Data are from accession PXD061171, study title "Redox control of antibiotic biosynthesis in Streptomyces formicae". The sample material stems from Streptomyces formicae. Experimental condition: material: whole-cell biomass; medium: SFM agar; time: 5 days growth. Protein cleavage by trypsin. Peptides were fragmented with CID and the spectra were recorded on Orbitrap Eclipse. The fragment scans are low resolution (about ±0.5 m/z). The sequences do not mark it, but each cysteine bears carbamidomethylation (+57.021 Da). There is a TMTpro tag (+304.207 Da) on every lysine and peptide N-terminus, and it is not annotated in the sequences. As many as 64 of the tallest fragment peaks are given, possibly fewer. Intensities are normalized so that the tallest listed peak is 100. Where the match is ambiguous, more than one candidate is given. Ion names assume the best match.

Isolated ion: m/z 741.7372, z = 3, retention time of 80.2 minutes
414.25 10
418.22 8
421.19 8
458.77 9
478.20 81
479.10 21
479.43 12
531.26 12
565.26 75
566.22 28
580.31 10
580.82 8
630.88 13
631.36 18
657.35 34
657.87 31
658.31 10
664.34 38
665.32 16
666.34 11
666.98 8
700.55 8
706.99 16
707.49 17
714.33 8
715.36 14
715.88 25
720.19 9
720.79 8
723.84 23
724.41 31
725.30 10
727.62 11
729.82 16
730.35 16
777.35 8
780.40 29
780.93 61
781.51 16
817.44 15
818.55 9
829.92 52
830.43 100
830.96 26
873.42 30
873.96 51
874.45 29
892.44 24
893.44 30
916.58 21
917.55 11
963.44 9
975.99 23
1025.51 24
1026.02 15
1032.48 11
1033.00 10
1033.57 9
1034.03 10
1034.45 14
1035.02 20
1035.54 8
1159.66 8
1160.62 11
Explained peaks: 421.19 is y3 +M(ox)VR | 478.20 is y4 +G | 565.26 is y5 +S | 664.34 is y6 +V | 777.35 is y7 +L | 892.44 is y8 +D | 963.44 is y9 +A | 418.22 is b1 +L | 817.44 is b5 | 916.58 is b6 +V | 1159.66 is b9 +GGE | 580.31 is b9++ | 630.88 is b10++ +T | 723.84 is b12++ +AD | 780.40 is b13++ +L | 830.43 is b14++ +V | 873.96 is b15++ +S | 975.99 is b17++ +GM(ox) | 1025.51 is b18++ +V | 657.35 is b11-H2O++ | 479.10 is y4 isotope | 566.22 is y5 isotope | 665.32 is y6 isotope | 818.55 is b5 isotope | 917.55 is b6 isotope
Peptide call: LLTGQVGGETADLVSGM(ox)VR (prob. 0.99)
PTMs: oxidation on M17
Calculated mass: 2222.1901 Da
Mass error: -0.2 ppm
Explained intensity: 51%
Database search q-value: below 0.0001
Protein: ATP synthase subunit delta (atpH, A0A291QG59)
Protein positions: 70-88
Protein's organism: Streptomyces formicae
Observed mass: 2222.190 Da
Residues whose order the peaks leave open: L2-Q5, G7-E9